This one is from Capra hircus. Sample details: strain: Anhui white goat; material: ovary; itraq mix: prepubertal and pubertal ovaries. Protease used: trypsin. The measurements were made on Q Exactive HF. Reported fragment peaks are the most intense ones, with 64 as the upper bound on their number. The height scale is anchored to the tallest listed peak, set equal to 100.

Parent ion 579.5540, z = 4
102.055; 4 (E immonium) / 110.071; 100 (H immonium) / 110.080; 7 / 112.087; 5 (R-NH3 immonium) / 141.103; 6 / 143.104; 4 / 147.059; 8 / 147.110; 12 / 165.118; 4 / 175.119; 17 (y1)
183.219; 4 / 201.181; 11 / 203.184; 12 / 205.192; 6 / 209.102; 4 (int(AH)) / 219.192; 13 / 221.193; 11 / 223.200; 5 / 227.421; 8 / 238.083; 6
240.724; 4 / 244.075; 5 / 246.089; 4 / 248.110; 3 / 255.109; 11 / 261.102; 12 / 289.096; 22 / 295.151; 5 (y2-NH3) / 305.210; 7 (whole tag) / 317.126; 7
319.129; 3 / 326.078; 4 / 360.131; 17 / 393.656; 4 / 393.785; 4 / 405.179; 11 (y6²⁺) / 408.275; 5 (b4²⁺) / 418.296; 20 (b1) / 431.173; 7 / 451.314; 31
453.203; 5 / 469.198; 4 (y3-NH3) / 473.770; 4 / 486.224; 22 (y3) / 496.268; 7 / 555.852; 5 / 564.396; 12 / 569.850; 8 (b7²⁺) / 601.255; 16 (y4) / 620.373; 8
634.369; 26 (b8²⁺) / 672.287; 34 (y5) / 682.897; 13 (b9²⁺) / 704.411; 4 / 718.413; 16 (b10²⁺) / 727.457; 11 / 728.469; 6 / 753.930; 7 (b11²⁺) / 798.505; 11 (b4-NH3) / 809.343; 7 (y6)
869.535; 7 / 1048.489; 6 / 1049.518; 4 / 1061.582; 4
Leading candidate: (+304.21)-LLQRPPEEPAAHADC(+71.04)HR (moderate, 75%)
Observed mass: 2314.187 Da